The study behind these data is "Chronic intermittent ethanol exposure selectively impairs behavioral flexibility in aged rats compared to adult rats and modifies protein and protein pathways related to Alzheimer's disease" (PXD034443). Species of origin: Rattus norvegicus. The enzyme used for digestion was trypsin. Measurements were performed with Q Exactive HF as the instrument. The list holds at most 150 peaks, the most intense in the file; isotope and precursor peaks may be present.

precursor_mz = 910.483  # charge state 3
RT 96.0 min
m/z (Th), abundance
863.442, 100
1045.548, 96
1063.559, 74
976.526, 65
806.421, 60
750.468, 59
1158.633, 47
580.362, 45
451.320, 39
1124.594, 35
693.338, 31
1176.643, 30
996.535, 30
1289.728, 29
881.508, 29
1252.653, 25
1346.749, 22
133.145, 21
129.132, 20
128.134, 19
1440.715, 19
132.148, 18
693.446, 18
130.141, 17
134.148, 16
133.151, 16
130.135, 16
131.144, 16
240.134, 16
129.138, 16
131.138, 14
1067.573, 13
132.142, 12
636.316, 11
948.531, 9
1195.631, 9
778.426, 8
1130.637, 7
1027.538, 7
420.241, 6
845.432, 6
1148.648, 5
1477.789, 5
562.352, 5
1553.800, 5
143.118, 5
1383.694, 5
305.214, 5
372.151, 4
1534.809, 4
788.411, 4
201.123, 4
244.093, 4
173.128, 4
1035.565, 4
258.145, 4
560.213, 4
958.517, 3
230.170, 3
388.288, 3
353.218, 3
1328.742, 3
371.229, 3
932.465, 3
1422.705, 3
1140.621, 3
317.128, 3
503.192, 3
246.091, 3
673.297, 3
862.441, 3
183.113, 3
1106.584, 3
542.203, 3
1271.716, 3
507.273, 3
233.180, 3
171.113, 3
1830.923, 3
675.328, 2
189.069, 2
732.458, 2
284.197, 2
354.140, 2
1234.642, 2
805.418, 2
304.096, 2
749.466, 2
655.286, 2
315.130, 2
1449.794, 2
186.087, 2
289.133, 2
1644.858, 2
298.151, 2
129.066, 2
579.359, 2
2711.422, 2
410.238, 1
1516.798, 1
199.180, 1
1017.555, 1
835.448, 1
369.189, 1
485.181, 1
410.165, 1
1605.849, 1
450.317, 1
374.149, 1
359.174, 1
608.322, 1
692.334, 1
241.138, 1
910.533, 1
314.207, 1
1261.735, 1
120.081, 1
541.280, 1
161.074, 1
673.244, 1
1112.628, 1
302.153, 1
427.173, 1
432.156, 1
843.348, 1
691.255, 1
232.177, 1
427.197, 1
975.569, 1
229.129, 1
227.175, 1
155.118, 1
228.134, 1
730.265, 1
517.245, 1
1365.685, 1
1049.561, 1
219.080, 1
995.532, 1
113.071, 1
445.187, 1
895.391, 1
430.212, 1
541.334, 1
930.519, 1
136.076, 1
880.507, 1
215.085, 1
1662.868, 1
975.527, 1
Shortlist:
1. (tmtpro)-DSEGLGISIIGMGAGADMGLEK(tmtpro), probability 99%
Formula: C104[13C]14H199N25[15N]4O39S2; Calculated mass: 2728.4272 Da; Backbone bonds with an ion: 21 of 21; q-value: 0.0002; Source protein: Neurabin-2 (Ppp1r9b, O35274)
Labelled peaks:
- reporter ion, 128.134
- int. GA, 129.066
- reporter ion, 129.132
- reporter ion, 129.138
- reporter ion, 130.135
- reporter ion, 130.141
- reporter ion, 131.138
- reporter ion, 131.144
- reporter ion, 132.142
- reporter ion, 132.148
- reporter ion, 133.145
- reporter ion, 133.151
- reporter ion, 134.148
- int. GL-CO, 143.118
- int. GM-CO, 161.074
- int. GL, 171.113
- int. IS-CO, 173.128
- int. IS-H2O, 183.113
- int. GAG, 186.087
- int. GM, 189.069
- int. II-CO, 199.180
- int. IS, 201.123
- int. II, 227.175
- int. GLG, 228.134
- int. GIS-H2O, 240.134
- int. GIS-H2O isotope, 241.138
- int. GAD, 244.093
- int. GMG, 246.091
- int. GIS, 258.145
- int. LGI, 284.197
- int. IGM, 302.153
- int. DMG, 304.096
- cleaved tag, 305.214
- int. ISI, 314.207
- int. AGAD, 315.130
- int. GMGA, 317.128
- int. IGMG, 359.174
- int. LGIS, 371.229
- b1, 420.241
- y1, 451.320
- b2, 507.273
- y2-H2O, 562.352
- y2, 580.362
- a3, 608.322
- b3, 636.316
- b4-H2O, 675.328
- b4, 693.338
- y3, 693.446
- y4-H2O, 732.458
- y4, 750.468
- a5, 778.426
- b5-H2O, 788.411
- b5, 806.421
- a6, 835.448
- b6-H2O, 845.432
- b6, 863.442
- y5, 881.508
- a7, 948.531
- b7-H2O, 958.517
- b7, 976.526
- y6, 996.535
- a8, 1035.565
- b8-H2O, 1045.548
- y7-H2O, 1049.561
- b8, 1063.559
- y7, 1067.573
- y8-H2O, 1106.584
- y8, 1124.594
- a9, 1148.648
- b9-H2O, 1158.633
- b9, 1176.643
- y9, 1195.631
- y10-H2O, 1234.642
- y10, 1252.653
- a10, 1261.735
- b10-H2O, 1271.716
- b10, 1289.728
- b11-H2O, 1328.742
- b11, 1346.749
- y11-H2O, 1365.685
- y11, 1383.694
- y12-H2O, 1422.705
- y12, 1440.715
- a12, 1449.794
- b12, 1477.789
- b13-H2O, 1516.798
- b13, 1534.809
- y13, 1553.800
- b14, 1605.849
- b15-H2O, 1644.858
- b15, 1662.868
- b17-H2O, 1830.923